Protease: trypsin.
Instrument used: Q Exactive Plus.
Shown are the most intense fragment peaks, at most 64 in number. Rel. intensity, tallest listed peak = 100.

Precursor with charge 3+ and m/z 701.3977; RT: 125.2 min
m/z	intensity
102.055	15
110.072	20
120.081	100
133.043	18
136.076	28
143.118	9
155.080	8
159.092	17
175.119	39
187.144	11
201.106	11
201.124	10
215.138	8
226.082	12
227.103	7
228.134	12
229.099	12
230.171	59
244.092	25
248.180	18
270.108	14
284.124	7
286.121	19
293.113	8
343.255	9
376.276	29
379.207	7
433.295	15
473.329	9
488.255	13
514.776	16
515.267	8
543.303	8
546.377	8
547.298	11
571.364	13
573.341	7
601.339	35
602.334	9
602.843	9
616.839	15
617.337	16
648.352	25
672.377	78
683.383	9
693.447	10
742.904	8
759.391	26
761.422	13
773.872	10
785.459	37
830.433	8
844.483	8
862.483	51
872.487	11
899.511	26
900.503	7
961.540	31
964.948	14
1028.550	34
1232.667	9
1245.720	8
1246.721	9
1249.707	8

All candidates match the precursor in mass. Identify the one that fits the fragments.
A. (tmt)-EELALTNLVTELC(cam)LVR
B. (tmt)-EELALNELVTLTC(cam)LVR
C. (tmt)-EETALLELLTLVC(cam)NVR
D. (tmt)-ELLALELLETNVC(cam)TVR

Answer: B ((tmt)-EELALNELVTLTC(cam)LVR). b and y ions matched to peaks: 7 for A, 14 for B, 3 for C and 3 for D.

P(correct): 99%
Annotation: 175.119 y1, 547.298 y4, 648.352 y5, 761.422 y6, 862.483 y7, 961.540 y8, 602.334 y10++, 872.487 y15++, 488.255 b2, 601.339 b3, 672.377 b4, 785.459 b5, 899.511 b6, 1028.550 b7, 844.483 y7-H2O, 742.904 y13-NH3++, 573.341 a3, 102.055 imm E, 133.043 imm C(cam), 230.171 intact tag